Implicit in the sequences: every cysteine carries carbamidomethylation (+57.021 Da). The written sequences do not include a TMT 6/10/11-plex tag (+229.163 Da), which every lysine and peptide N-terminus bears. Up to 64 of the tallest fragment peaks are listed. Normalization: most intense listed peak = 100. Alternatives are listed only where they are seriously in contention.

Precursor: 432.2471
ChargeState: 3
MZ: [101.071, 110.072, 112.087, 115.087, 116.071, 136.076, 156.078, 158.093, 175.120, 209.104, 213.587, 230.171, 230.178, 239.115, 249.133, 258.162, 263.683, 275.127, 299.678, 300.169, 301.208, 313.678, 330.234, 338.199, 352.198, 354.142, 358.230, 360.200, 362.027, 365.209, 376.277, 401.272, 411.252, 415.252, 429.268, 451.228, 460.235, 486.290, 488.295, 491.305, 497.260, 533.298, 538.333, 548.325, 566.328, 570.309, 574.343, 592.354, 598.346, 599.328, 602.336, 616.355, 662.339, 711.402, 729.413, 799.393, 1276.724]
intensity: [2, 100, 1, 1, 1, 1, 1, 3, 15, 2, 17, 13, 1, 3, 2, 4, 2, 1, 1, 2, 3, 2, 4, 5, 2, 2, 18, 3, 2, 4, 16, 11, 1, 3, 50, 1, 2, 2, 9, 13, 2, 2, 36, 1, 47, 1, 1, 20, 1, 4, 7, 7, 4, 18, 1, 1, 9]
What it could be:
#1 QAHHTDK [0.99]
Intensity explained: 75%; Bond coverage: 6 of 6; Source protein: Protein-glutamine gamma-glutamyltransferase E (TGM3, Q08188); Protein positions: 18-24; Protein's organism: Homo sapiens; Precursor neutral mass: 1293.719 Da
Ion assignments: 101.071: immonium Q; 110.072: immonium H; 209.104: internal AH; 230.171: whole tag; 239.115: internal HT; 275.127: internal HH; 330.234: a1; 352.198: b4^2; 354.142: internal HTD; 358.230: b1; 365.209: y4^2; 376.277: y1; 401.272: a2; 429.268: b2; 451.228: b6-H2O^2; 460.235: b6^2; 491.305: y2; 538.333: a3; 566.328: b3; 574.343: y3-H2O; 592.354: y3; 711.402: y4-H2O; 729.413: y4

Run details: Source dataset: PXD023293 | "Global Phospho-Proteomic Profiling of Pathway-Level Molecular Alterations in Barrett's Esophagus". Taxonomy: Homo sapiens. Experimental condition: material: esophageal biopsy; multiplexed: Barrett's esophagus, paired adjacent normal and non-Barrett's control biopsies. Digestion enzyme: trypsin. Measurements were performed with Q Exactive HF-X as the instrument. The software merged each recognised isotope cluster into one peak at charge 1.